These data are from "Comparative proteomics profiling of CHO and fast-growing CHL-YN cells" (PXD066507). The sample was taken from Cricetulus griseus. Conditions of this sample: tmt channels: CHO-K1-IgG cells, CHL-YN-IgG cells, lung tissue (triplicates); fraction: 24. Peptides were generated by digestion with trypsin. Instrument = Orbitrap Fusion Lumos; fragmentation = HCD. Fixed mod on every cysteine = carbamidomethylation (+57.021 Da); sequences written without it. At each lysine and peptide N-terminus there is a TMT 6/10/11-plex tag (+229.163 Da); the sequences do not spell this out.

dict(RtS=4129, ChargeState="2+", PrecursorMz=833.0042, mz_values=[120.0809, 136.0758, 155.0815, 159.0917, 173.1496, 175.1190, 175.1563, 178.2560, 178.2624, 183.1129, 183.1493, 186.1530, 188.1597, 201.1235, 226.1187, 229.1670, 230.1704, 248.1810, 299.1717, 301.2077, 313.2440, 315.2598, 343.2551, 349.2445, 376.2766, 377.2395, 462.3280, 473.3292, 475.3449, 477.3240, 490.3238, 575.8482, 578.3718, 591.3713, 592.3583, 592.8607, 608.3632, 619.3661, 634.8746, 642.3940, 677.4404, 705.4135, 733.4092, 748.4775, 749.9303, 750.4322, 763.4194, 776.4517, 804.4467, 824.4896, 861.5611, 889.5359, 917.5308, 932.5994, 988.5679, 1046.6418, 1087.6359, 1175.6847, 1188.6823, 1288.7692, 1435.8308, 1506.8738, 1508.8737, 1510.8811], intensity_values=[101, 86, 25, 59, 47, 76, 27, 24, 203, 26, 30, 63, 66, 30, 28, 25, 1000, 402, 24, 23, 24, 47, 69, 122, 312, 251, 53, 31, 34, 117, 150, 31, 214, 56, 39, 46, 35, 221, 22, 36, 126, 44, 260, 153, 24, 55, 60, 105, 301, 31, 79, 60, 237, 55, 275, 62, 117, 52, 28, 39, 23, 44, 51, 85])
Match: FLENALAVTTK (confident)
Molecular formula: C71[13C]8H131N15[15N]2O21
Error: +1.4 ppm
Explained intensity: 71%
Backbone bonds with an ion: 10 of 10
Measured neutral mass: 1663.994 Da
Order not fixed by the main ion series: none
Interpreted peaks: 120.0809 -> F immonium, 183.1129 -> VT-H2O internal, 201.1235 -> VT internal, 230.1704 -> cleaved tag, 299.1717 -> NAL internal, 349.2445 -> a1, 376.2766 -> y1, 377.2395 -> b1, 462.3280 -> a2, 477.3240 -> y2, 490.3238 -> b2, 578.3718 -> y3, 591.3713 -> a3, 619.3661 -> b3, 677.4404 -> y4, 705.4135 -> a4, 733.4092 -> b4, 748.4775 -> y5, 776.4517 -> a5, 804.4467 -> b5, 824.4896 -> precursor-NH3++, 861.5611 -> y6, 889.5359 -> a6, 917.5308 -> b6, 932.5994 -> y7, 988.5679 -> b7, 1046.6418 -> y8, 1087.6359 -> b8, 1175.6847 -> y9, 1188.6823 -> b9, 1288.7692 -> y10